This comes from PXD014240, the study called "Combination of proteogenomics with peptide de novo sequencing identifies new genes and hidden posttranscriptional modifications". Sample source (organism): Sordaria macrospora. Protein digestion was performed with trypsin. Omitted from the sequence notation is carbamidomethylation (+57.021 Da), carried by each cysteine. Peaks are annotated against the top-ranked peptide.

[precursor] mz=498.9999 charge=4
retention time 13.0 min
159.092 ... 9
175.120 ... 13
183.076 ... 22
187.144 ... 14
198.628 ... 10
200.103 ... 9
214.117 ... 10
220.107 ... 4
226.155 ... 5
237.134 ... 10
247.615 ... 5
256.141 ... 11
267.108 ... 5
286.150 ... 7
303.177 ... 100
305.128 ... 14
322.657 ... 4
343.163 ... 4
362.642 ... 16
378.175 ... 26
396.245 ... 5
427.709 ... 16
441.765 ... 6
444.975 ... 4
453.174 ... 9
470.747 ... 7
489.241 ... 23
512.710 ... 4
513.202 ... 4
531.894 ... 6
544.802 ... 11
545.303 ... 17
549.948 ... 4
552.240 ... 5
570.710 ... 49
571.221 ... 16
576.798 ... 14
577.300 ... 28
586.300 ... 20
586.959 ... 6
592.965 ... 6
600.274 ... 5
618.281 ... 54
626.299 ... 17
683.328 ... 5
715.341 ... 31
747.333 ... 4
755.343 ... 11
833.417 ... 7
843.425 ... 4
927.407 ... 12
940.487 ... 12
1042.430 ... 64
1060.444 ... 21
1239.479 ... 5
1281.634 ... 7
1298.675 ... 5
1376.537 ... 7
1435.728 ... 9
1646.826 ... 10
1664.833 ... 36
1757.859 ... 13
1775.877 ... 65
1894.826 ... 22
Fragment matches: [(175.120, "y1+"), (183.076, "b2-H2O+"), (470.747, "y7++"), (586.300, "y4+"), (715.341, "y5+"), (843.425, "y6+"), (940.487, "y7+"), (1281.634, "y10-NH3+"), (1298.675, "y10+"), (1435.728, "y11+"), (1646.826, "y14-H2O+"), (1664.833, "y14+"), (1775.877, "y15-NH3+")]
Sequence: (+42.01)-SAQGTAHKETPKETFYR
Match probability: 99%
Runners-up: none
PTMs: acetylation on the N-terminus | Molecular formula: C87H133N25O29 | Theoretical neutral mass: 1991.9701 Da | Precursor error: +0.2 ppm | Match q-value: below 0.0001 | Neutral mass: 1991.970 Da